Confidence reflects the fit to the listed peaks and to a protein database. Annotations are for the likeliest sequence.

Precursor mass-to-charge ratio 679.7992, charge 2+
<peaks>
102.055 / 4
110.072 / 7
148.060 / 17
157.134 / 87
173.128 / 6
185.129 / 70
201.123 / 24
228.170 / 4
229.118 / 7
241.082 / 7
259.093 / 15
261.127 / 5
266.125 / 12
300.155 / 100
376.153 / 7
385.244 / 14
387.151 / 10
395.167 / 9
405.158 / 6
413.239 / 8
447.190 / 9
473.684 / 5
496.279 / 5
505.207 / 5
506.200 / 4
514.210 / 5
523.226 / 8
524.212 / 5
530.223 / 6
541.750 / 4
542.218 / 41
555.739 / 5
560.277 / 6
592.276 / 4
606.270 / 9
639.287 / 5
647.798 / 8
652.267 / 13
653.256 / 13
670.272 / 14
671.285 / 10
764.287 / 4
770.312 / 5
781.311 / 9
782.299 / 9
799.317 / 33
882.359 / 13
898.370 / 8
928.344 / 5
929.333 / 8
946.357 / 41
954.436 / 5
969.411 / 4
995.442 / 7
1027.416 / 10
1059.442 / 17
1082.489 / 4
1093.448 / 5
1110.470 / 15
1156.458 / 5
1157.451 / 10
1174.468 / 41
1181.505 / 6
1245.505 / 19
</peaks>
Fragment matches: 148.060 y1 | 405.158 y3 | 542.218 y4 | 670.272 y5 | 799.317 y6 | 946.357 y7 | 473.684 y7++ | 1059.442 y8 | 530.223 y8++ | 1174.468 y9 | 1245.505 y10 | 185.129 b2 | 300.155 b3 | 413.239 b4 | 560.277 b5 | 954.436 b8 | 1082.489 b9 | 541.750 b9++ | 606.270 b10++ | 259.093 y2-H2O | 387.151 y3-H2O | 524.212 y4-H2O | 652.267 y5-H2O | 653.256 y5-NH3 | 781.311 y6-H2O | 782.299 y6-NH3 | 882.359 y7-CH4SO | 928.344 y7-H2O | 929.333 y7-NH3 | 995.442 y8-CH4SO | 1110.470 y9-CH4SO | 1156.458 y9-H2O | 1157.451 y9-NH3 | 1181.505 y10-CH4SO | 496.279 b5-CH4SO | 157.134 a2 | 385.244 a4 | 647.798 prec-CH4SO++ | 671.285 prec-NH3++ | 201.123 internal DL-CO | 229.118 internal DL | 261.127 internal LM[Oxidation] | 266.125 internal QH | 376.153 internal DLM[Oxidation] | 395.167 internal EQH | 447.190 internal ADLM[Oxidation] | 523.226 internal EQHQ | 102.055 immonium E | 110.072 immonium H
Putative peptide: LADLM[Oxidation]EQHQEE [99%]
Chemical formula: C55H87N15O23S; Calculated monoisotopic mass: 1357.5820 Da; Bonds covered: 10 of 10; Protein's organism: Homo sapiens; Order taken from the database: none

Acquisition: organism=Homo sapiens. Sample details: method: Q Exactive, LC-MS/MS. The experiment used HCD for fragmentation.